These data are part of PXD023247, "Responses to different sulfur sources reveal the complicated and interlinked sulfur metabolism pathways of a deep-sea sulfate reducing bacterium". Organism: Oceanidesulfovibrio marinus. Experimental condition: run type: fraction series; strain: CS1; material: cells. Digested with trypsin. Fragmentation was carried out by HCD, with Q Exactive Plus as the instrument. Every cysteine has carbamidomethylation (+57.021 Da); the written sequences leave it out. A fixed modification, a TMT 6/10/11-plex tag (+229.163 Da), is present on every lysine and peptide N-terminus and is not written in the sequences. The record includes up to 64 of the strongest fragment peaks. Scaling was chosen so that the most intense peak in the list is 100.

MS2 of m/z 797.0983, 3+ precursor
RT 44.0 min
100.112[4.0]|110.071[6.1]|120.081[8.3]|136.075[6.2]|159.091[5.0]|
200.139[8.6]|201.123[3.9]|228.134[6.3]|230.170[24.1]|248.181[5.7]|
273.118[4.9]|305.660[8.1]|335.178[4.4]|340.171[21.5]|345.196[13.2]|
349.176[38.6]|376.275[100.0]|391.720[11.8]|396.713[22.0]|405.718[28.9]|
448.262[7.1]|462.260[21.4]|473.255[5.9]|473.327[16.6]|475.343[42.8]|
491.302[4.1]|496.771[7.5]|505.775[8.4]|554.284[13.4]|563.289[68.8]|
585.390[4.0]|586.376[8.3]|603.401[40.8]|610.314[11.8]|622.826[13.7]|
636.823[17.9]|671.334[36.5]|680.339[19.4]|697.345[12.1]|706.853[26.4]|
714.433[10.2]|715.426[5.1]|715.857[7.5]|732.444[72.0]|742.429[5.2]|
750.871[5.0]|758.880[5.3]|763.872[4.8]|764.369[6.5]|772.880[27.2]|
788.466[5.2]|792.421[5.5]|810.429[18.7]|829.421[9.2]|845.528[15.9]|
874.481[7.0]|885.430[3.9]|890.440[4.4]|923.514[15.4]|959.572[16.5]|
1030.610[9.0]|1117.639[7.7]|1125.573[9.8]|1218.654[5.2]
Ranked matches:
1. DQHSIISDFSANIEQVK | 0.99
Mods: only the fixed ones
Intensity explained: 88%
Bond coverage: 16 of 16
Protein match: Polysaccharide biosynthesis tyrosine autokinase (E8L03_20185, A0ABX6NK86)
Protein positions: 241-257
Measured neutral mass: 2388.273 Da
Order taken from the database: none
Fragment annotation: 110.071 = imm H, 120.081 = imm F, 200.139 = int. NI-28, 201.123 = int. SI, 228.134 = int. NI, 230.170 = intact tag, 273.118 = int. SAN, 305.660 = b3^2+, 340.171 = b4-18^2+, 345.196 = b1, 349.176 = b4^2+, 376.275 = y1, 396.713 = b5-18^2+, 405.718 = b5^2+, 462.260 = b6^2+, 473.255 = b2, 475.343 = y2, 496.771 = b7-18^2+, 505.775 = b7^2+, 554.284 = b8-18^2+, 563.289 = b8^2+, 585.390 = y3-18, 586.376 = y3-17, 603.401 = y3, 610.314 = b3, 636.823 = b9^2+, 671.334 = b10-18^2+, 680.339 = b10^2+, 697.345 = b4, 706.853 = b11-18^2+, 714.433 = y4-18, 715.857 = b11^2+, 732.444 = y4, 763.872 = b12-18^2+, 764.369 = b12-17^2+, 772.880 = b12^2+, 792.421 = b5-18, 810.429 = b5, 829.421 = b13^2+, 845.528 = y5, 885.430 = b14-17^2+, 923.514 = b6, 959.572 = y6, 1030.610 = y7, 1117.639 = y8, 1125.573 = b8